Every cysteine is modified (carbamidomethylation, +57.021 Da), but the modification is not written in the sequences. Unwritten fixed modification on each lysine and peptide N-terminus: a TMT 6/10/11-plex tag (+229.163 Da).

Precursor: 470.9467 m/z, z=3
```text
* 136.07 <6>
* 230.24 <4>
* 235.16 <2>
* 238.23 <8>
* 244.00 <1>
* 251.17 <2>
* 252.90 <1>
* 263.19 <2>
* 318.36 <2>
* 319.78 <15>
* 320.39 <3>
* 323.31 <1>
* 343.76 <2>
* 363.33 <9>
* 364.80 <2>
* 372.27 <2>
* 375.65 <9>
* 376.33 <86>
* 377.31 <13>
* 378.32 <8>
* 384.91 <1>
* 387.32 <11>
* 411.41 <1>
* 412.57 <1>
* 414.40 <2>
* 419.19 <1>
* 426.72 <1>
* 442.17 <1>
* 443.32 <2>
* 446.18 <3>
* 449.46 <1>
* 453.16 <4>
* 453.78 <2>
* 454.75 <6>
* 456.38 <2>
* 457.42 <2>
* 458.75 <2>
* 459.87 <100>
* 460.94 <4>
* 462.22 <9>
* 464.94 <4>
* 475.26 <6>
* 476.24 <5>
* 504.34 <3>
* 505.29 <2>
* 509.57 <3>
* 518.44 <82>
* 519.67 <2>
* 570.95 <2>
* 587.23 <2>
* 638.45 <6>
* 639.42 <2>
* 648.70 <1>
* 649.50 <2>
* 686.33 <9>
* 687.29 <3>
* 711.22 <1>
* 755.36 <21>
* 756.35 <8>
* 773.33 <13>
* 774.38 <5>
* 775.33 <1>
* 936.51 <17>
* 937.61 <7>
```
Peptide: EIDVSYVK (prob. 0.98)
PTMs: only the fixed ones
Mass error: +0.8 ppm
Matched intensity: 79%
Bonds covered: 4 of 7
Species: Homo sapiens
Peak annotations: {"376.33": "y1", "475.26": "y2", "238.23": "y2 2+", "638.45": "y3", "319.78": "y3 2+", "363.33": "y4 2+", "686.33": "b4", "343.76": "b4 2+", "773.33": "b5", "387.32": "b5 2+", "936.51": "b6", "518.44": "b7 2+", "755.36": "b5-H2O", "459.87": "b6-H2O 2+", "136.07": "imm(Y)", "377.31": "y1 iso1", "639.42": "y3 iso1", "687.29": "b4 iso1", "756.35": "b5-H2O iso1", "774.38": "b5 iso1", "937.61": "b6 iso1"}

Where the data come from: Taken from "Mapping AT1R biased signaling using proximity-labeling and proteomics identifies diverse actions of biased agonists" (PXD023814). Derived from Homo sapiens. Sample conditions: material: cells (streptavidin-enriched proximity-labeled proteins); genotype: doxycycline-inducible AT1R-APEX overexpression; extract: biotin-streptavidin enrichment; method: TMT multiplexed labeling, Orbitrap. The sample was digested using trypsin. Fragmentation: CID. Fragments were measured at unit resolution, so match them within 0.5 m/z.